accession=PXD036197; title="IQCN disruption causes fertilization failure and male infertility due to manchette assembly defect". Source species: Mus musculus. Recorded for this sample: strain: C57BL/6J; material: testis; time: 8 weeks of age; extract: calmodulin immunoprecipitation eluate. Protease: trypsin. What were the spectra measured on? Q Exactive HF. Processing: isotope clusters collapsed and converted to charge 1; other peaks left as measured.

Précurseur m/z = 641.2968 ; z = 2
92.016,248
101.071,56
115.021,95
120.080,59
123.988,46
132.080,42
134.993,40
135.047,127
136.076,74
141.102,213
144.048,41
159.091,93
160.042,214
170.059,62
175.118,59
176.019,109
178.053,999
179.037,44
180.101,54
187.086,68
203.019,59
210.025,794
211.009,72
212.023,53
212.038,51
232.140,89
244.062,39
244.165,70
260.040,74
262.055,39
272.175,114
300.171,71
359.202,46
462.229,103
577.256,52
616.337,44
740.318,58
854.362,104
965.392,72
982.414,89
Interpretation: LWQNYDTEGR
How sure: high, 98%
Formula: C56H80N16O19
Explained intensity: 21%
Backbone bonds with an ion: 7 of 9
From protein: EF-hand calcium-binding domain-containing protein 6 (Efcab6, Q6P1E8)
Organism: Mus musculus
Precursor neutral mass: 1280.579 Da
Fragment ions:
  175.118 y1
  232.140 y2
  462.229 y4
  577.256 y5
  740.318 y6
  854.362 y7
  982.414 y8
  300.171 b2
  965.392 y8-NH3
  272.175 a2
  101.071 Imm-Q
  136.076 Imm-Y
  159.091 Imm-W